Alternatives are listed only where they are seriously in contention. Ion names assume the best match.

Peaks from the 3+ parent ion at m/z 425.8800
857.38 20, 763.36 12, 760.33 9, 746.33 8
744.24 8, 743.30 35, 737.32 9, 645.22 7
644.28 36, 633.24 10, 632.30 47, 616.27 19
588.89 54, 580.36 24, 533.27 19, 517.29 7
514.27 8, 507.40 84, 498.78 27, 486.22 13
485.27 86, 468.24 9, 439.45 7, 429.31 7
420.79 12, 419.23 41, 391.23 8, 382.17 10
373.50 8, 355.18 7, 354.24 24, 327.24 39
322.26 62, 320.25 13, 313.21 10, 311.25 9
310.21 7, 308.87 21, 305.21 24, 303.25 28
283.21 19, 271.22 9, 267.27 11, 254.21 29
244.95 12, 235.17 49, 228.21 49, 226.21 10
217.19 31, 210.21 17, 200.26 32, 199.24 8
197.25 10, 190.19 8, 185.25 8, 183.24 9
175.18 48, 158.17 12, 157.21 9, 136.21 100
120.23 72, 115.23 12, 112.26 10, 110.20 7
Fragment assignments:
- 175.18: y1+
- 322.26: y2+
- 485.27: y3+
- 632.30: y4+
- 760.33: y5+
- 857.38: y6+
- 429.31: y6++
- 507.40: y7++
- 588.89: y8++
- 419.23: b3+
- 210.21: b3++
- 644.28: b5+
- 305.21: y2-NH3+
- 468.24: y3-NH3+
- 235.17: a2+
- 391.23: a3+
- 120.23: F immonium
- 136.21: Y immonium
- 486.22: y3+ iso1
- 633.24: y4+ iso1
- 645.22: b5+ iso1
Rank 1: [Acetyl]-GYRPQFYFR
Confidence: 90%
Elemental formula: C62H82N16O14; Theoretical neutral mass: 1274.6196 Da; Matched intensity: 55%; Stretches of unproven order: none

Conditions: The origin of the sample is Salmonella phage SPN3US. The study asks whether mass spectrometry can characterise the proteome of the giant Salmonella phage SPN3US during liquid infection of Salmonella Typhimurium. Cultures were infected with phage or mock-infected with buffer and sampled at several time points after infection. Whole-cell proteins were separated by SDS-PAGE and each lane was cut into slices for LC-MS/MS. Experimental condition: material: cells; medium: M9CA medium with glucose. Protein digestion was performed with trypsin. Spectra from Orbitrap Fusion Lumos. The fragment scans are low resolution (about ±0.5 m/z).